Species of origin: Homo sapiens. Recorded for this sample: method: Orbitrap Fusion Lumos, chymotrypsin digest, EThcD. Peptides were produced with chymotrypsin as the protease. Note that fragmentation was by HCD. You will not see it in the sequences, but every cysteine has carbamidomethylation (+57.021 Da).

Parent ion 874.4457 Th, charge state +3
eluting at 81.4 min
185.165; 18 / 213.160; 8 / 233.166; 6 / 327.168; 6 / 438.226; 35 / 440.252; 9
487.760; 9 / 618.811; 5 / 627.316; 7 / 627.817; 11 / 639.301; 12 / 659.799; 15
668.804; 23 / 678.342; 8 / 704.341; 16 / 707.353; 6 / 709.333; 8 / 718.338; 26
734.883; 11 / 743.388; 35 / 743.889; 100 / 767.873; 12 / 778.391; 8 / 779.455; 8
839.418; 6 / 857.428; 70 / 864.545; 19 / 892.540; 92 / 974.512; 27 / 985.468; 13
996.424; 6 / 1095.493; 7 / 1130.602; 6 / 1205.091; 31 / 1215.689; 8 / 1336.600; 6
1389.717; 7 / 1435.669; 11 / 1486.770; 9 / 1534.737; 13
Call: LVPGTALPHEGSMNSGVVPACARSTL - 90%
Mods: only the fixed ones
Chemical formula: C111H185N33O36S2
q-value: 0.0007
Source protein: Monocyte differentiation antigen CD14 (CD14, P08571)
Position in protein: 332-357
Protein's organism: Homo sapiens
Order not shown by the fragments: L1-V2, P3-L7, P8-S15, G16-V17, C21-L26
Assigned peaks:
ion	m/z
a2	185.165
b2	213.160
int(PGTA)	327.168
y8^2	438.226
int(PGTAL)	440.252
y9^2	487.760
y6	707.353
y7	778.391
y8-18	857.428
y9	974.512
y19^2	985.468
y11	1130.602
y24^2	1205.091